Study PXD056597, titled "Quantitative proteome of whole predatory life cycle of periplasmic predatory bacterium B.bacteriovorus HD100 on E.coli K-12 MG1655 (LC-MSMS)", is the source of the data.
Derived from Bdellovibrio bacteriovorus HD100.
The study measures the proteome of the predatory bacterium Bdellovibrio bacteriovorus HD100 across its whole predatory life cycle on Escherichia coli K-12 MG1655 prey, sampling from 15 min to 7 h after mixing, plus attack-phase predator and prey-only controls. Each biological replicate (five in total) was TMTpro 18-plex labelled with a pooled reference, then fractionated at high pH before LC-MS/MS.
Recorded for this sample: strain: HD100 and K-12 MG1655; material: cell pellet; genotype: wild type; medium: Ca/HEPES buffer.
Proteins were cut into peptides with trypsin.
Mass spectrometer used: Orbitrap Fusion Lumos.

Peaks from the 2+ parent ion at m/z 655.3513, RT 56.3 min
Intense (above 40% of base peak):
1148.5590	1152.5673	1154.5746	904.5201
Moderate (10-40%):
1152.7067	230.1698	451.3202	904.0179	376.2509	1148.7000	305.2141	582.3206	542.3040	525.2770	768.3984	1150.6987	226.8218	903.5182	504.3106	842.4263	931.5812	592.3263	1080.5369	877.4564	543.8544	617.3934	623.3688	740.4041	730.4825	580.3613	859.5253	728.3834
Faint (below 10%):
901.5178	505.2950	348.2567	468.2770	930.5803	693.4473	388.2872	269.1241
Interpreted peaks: 305.2141 is tag ion; 468.2770 is b1; 525.2770 is y5-NH3; 542.3040 is y5; 582.3206 is b2; 728.3834 is y6; 740.4041 is a3; 768.3984 is b3; 842.4263 is y7
Peptide: [TMTpro]-YNWPGNVR [probable]
Mods: a TMTpro tag on the N-terminus; Monoisotopic mass: 1308.6900 Da; Matched intensity: 18%; Cleavages seen: 3 of 7; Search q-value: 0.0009; Order taken from the database: P4-R8